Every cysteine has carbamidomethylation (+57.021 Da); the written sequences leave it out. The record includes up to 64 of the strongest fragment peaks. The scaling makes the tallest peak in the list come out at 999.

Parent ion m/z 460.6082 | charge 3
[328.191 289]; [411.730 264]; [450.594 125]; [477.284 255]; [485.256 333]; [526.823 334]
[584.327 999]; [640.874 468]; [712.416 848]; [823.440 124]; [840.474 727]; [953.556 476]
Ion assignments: 485.256 -> y3 +FYR; 584.327 -> y4 +V; 712.416 -> y5 +K; 840.474 -> y6 +Q; 953.556 -> y7 +L; 477.284 -> y7^2+; 526.823 -> y8^2+ +V; 640.874 -> y10^2+ +LD; 328.191 -> b3 +VLD; 823.440 -> y6-NH3
Proposed sequence: VLDVLQKVFYR - confident, 99%
Chemical formula: C66H106N16O16
Monoisotopic mass: 1378.7973 Da
Error: +4.0 ppm
Share of listed intensity explained: 93%
Bonds covered: 7 of 10
Protein's organism: Arabidopsis thaliana

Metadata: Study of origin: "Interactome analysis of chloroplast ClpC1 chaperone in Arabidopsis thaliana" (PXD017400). The sample was sourced from Arabidopsis thaliana. Recorded for this sample: material: rosette leaf, StrepTactin affinity eluate. The digesting enzyme was trypsin. Spectra were acquired on Q Exactive.